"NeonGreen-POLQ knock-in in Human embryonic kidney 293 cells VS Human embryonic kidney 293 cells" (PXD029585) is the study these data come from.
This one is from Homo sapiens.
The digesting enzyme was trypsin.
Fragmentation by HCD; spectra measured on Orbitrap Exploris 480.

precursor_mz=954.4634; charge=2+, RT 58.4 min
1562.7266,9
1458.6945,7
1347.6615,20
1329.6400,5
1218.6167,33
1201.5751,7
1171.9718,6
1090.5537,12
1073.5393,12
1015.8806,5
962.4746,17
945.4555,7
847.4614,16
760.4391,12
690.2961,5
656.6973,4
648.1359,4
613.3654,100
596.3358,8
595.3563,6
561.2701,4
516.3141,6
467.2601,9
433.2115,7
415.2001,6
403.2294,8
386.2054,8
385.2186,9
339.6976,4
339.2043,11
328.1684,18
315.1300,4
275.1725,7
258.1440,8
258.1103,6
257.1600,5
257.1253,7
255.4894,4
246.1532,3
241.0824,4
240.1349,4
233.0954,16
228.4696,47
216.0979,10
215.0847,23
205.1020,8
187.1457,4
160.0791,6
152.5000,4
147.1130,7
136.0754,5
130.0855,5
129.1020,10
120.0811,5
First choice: MTLSQEGAQDSFPLQQK
Match confidence: confident
Alternatives: none close
Modifications: none
Molecular formula: C81H130N22O29S
Calculated mass: 1906.9095 Da
Source protein: Cell division control protein 6 homolog (CDC6, Q99741)
Location: 446-462
Organism: Homo sapiens
Precursor neutral mass: 1906.912 Da
Order not shown by the fragments: M1-T2, G7-A8, Q9-D10
Interpreted peaks: F immonium at 120.0811, y(1)-H2O at 129.1020, y(1)-NH3 at 130.0855, y(1) at 147.1130, a(2) at 205.1020, b(2)-H2O at 215.0847, internal SQ at 216.0979, b(2) at 233.0954, internal QQ at 257.1253, y(2)-H2O at 257.1600, internal QE at 258.1103, y(2)-NH3 at 258.1440, y(2) at 275.1725, internal QEG at 315.1300, b(3)-H2O at 328.1684, internal PLQ at 339.2043, y(3)-H2O at 385.2186, y(3)-NH3 at 386.2054, y(3) at 403.2294, b(4)-H2O at 415.2001, b(4) at 433.2115, internal PLQQ at 467.2601, y(4) at 516.3141, b(5) at 561.2701, y(5)-NH3 at 596.3358, y(5) at 613.3654, y(6) at 760.4391, y(7) at 847.4614, precursor-H2O(2+) at 945.4555, y(9)-NH3 at 1073.5393, y(9) at 1090.5537, y(11)-NH3 at 1201.5751, y(11) at 1218.6167, y(12)-H2O at 1329.6400, y(12) at 1347.6615, y(13)-NH3 at 1458.6945, y(14) at 1562.7266